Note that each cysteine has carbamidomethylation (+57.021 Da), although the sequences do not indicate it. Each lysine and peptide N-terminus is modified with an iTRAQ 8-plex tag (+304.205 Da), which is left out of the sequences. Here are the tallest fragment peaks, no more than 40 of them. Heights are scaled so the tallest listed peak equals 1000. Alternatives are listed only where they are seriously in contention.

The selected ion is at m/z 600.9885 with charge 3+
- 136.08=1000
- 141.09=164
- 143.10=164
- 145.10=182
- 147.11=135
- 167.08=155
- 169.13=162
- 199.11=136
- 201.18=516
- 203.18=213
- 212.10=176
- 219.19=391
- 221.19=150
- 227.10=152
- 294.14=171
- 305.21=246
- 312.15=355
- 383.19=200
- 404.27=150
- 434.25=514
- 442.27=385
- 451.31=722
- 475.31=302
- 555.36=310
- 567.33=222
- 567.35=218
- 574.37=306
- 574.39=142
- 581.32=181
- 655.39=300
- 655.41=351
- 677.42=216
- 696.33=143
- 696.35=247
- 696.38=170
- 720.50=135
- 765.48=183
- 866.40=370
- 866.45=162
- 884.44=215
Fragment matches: 451.31 y1, 655.41 y3, 581.32 b2, 696.35 b3, 884.44 b5, 136.08 immonium Y, 305.21 cleaved tag
Best match: EFDTSYVGFK
Estimated probability: 99%
Modifications: only the fixed ones
Calculated mass: 1799.9555 Da
Mass error: -6.6 ppm
Cleavages seen: 5 of 9
Observed mass: 1799.944 Da
Order not fixed by the main ion series: E1-F2, T4-S5, Y6-V7, G8-F9

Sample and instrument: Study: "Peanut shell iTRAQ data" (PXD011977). The sample was sourced from Arachis hypogaea. Proteins were cut into peptides with trypsin. Which instrument? TripleTOF 5600.